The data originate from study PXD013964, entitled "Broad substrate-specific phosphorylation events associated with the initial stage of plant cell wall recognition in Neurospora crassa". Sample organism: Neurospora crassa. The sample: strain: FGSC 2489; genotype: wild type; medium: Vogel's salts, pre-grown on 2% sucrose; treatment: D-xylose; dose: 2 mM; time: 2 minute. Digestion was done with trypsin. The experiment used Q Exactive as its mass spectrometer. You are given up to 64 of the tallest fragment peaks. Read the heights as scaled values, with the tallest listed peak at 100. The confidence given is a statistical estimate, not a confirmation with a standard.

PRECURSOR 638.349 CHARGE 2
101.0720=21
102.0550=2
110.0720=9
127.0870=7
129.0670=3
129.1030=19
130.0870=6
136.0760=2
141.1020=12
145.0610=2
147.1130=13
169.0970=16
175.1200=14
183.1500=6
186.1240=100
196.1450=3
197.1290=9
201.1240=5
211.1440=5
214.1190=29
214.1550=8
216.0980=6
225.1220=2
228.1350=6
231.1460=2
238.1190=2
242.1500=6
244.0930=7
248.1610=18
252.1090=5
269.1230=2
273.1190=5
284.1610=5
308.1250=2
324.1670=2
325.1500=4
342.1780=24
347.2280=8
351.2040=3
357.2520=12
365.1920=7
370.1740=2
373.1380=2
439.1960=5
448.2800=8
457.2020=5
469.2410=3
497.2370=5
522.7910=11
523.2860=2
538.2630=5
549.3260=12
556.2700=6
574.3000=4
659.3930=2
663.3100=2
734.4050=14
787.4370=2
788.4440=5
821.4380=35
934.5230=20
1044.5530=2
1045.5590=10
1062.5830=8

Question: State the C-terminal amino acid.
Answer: Lysine, i.e. K.

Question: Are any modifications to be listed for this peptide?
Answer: No, nothing to report.

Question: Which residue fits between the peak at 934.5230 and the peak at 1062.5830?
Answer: The observed gap, 128.0600, agrees with the residue mass of glutamine (Q), 128.0586.

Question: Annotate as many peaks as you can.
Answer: y1 = 147.1130, y2 = 248.1610, y3 = 347.2280, y4 = 448.2800, y5 = 549.3260, y7 = 734.4050, y8 = 821.4380, y9 = 934.5230, y10 = 1062.5830, b2 = 214.1190, b3 = 342.1780, y1-H2O = 129.1030, y1-NH3 = 130.0870, y10-NH3 = 1045.5590, y10-H2O^2 = 522.7910, y10-NH3^2 = 523.2860, b3-H2O = 324.1670, b3-NH3 = 325.1500, a2 = 186.1240, internal SG = 145.0610, internal LS = 201.1240, internal QL-CO = 214.1550, internal VQ = 228.1350, internal QL = 242.1500, internal SGQ = 273.1190, imm. Q = 101.0720

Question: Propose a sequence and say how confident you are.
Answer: NVQLSGQTTVTK, probability 99%